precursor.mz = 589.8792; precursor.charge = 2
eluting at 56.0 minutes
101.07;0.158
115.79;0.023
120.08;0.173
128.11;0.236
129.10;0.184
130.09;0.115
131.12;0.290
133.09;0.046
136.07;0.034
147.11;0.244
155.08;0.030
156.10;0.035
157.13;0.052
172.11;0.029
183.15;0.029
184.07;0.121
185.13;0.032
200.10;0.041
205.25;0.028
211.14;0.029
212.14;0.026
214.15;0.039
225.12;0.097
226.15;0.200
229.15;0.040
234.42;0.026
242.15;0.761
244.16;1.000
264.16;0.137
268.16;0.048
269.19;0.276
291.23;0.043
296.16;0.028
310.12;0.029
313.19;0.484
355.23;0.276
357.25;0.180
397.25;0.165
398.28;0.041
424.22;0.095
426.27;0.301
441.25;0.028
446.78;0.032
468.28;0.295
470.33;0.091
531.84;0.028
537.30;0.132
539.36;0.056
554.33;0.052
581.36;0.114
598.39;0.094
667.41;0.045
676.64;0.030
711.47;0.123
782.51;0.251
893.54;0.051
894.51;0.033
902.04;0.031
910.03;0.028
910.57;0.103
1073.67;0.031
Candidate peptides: {"[Acetyl]-ILQAIQLLPK": "near certain"}
Elemental formula: C56H99N13O14; Monoisotopic mass: 1177.7434 Da; Share of listed intensity explained: 76%; Backbone bonds with an ion: 9 of 9; Protein match: Ankyrin repeat and sterile alpha motif domain-containing protein 1B (ANKS1B, Q7Z6G8); Position in protein: 866-875; Observed mass: 1177.744 Da
Peak assignments:
101.07;0.158 Q immonium
115.79;0.023 unassigned
120.08;0.173 unassigned
128.11;0.236 a1+
129.10;0.184 y1-H2O+
130.09;0.115 y1-NH3+
131.12;0.290 unassigned
133.09;0.046 unassigned
136.07;0.034 unassigned
147.11;0.244 y1+
155.08;0.030 unassigned
156.10;0.035 b1+
157.13;0.052 AI-CO internal
172.11;0.029 QA-CO internal
183.15;0.029 LP-CO internal
184.07;0.121 unassigned
185.13;0.032 AI internal
200.10;0.041 QA internal
205.25;0.028 unassigned
211.14;0.029 LP internal
212.14;0.026 unassigned
214.15;0.039 LQ-CO internal
225.12;0.097 unassigned
226.15;0.200 y2-H2O+
229.15;0.040 unassigned
234.42;0.026 unassigned
242.15;0.761 LQ internal
244.16;1.000 y2+
264.16;0.137 unassigned
268.16;0.048 unassigned
269.19;0.276 b2+
291.23;0.043 unassigned
296.16;0.028 unassigned
310.12;0.029 unassigned
313.19;0.484 LQA internal
355.23;0.276 IQL internal
357.25;0.180 y3+
397.25;0.165 b3+
398.28;0.041 unassigned
424.22;0.095 unassigned
426.27;0.301 LQAI internal
441.25;0.028 unassigned
446.78;0.032 unassigned
468.28;0.295 b4+
470.33;0.091 y4+
531.84;0.028 unassigned
537.30;0.132 unassigned
539.36;0.056 unassigned
554.33;0.052 unassigned
581.36;0.114 b5+
598.39;0.094 y5+
667.41;0.045 unassigned
676.64;0.030 unassigned
711.47;0.123 y6+
782.51;0.251 y7+
893.54;0.051 y8-NH3+
894.51;0.033 unassigned
902.04;0.031 unassigned
910.03;0.028 unassigned
910.57;0.103 y8+
1073.67;0.031 unassigned

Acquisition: The sample was sourced from Homo sapiens. Sample details: run type: fraction series; material: post-mortem brain tissue; clinical group: dementia; fraction: ERLIC fraction 04. The digestion used trypsin. Ion dissociation was performed by HCD.